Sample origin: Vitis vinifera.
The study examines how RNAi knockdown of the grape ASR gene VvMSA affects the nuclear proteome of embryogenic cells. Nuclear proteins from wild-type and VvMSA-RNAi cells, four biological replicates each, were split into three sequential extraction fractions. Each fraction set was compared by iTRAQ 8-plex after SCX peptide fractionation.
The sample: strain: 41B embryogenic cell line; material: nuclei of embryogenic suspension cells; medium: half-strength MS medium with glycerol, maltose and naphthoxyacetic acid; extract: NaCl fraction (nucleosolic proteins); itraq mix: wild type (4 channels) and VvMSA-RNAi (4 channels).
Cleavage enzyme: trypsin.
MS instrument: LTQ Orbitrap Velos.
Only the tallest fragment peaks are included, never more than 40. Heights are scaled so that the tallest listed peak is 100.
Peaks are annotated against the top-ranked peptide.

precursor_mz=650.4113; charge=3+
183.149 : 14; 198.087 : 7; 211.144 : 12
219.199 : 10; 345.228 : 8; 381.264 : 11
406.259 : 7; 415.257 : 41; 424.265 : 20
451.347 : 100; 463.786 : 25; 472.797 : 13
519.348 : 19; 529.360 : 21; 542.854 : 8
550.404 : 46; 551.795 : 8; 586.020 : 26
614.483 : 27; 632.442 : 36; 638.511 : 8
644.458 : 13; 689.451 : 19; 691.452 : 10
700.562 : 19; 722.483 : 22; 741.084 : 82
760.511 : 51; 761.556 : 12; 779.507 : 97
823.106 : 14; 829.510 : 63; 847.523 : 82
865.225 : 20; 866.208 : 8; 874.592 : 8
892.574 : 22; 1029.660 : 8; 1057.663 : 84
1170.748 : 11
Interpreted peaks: 183.149 is int PL-CO, 211.144 is int PL, 406.259 is b1, 519.348 is b2, 542.854 is y8-H2O++, 550.404 is y2, 632.442 is b3, 689.451 is b4, 722.483 is y4, 760.511 is b5, 779.507 is y5, 829.510 is b6-H2O, 847.523 is b6, 874.592 is y6-H2O, 892.574 is y6, 1029.660 is a8, 1057.663 is b8, 1170.748 is b9
Interpretation: (+304.21)-TLLGASPLLGATVK(+304.21) (99%)
Modified residues: an iTRAQ 8-plex tag on the N-terminus and an iTRAQ 8-plex tag on K14
Precursor mass error: -3.2 ppm
Backbone bonds with an ion: 10 of 13
Cleavage: one end was not made by the enzyme